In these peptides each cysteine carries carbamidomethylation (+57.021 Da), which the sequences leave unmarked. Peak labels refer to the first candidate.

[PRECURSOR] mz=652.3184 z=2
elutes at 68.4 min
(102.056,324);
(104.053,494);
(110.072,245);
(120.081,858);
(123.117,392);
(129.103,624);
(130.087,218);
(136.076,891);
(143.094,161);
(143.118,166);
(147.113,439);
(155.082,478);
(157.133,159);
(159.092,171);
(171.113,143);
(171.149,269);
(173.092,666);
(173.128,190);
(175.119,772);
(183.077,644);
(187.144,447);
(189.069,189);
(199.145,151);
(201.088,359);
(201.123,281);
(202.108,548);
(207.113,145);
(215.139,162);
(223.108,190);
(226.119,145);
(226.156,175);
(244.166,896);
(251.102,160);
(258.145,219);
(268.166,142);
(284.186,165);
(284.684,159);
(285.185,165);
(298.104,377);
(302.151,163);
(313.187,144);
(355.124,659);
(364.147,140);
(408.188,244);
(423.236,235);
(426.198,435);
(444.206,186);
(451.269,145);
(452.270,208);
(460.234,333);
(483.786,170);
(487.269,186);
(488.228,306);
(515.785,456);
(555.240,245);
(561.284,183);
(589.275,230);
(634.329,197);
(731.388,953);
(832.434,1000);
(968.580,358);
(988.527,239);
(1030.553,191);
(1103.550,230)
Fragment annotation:
147.113: y1
244.166: y2
487.269: y4
634.329: y5
731.388: y6
832.434: y7
988.527: y9
1103.550: y10
201.088: b2
129.103: y1-H2O
130.087: y1-NH3
226.156: y2-H2O
183.077: b2-H2O
298.104: b3-H2O
355.124: b4-H2O
555.240: b6-H2O
102.056: a1
173.092: a2
173.128: int(VT-CO)
201.123: int(VT)
258.145: int(GVT)
302.151: int(PFG)
488.228: int(PFGW)
120.081: imm. F
159.092: imm. W
Plausible peptides:
* EADGVTPFGWPK 99%
Monoisotopic mass: 1302.6245 Da | Precursor error: -1.7 ppm | Bonds covered: 8 of 11 | Peptide ends: one end was not made by the enzyme | Residues whose order the peaks leave open: E1-A2, G4-V5, G9-W10

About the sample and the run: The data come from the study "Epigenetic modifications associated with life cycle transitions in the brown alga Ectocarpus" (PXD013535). Source organism: Ectocarpus siliculosus. Conditions of this sample: strain: Ec32; material: histones from isolated nuclei; extract: acid-extracted histones, SDS-PAGE gel band, protease digest. enzyme=trypsin. Which instrument and fragmentation? Q Exactive HF-X and HCD.